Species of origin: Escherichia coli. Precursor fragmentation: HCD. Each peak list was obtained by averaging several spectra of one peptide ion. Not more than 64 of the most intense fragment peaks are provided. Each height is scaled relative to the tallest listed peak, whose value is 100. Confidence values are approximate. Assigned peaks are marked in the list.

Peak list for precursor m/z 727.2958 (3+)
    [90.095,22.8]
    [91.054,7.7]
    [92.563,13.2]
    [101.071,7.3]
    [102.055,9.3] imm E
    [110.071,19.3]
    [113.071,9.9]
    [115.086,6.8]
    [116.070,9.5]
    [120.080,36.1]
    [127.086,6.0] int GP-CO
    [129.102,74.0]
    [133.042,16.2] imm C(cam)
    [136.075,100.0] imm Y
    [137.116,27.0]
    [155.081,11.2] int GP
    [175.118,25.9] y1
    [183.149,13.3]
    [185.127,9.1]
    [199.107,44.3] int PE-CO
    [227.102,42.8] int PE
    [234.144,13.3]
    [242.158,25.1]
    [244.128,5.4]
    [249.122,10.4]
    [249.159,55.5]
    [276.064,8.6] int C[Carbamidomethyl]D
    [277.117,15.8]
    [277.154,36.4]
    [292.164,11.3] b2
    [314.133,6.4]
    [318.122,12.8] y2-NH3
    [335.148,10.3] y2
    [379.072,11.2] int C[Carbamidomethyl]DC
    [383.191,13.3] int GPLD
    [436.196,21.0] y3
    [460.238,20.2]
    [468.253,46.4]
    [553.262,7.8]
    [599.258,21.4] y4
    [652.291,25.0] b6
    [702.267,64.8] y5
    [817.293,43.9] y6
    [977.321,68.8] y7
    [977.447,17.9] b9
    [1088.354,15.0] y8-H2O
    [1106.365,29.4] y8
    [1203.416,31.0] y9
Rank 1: YKSDTGPLDPEC[Carbamidomethyl]DCYTC[Carbamidomethyl]R, very strong
PTMs: carbamidomethylation on C12 and carbamidomethylation on C17 | Molecular formula: C89H134N24O34S3 | Explained intensity: 57% | Order not shown by the fragments: Y1-K2, S3-G6, P7-D9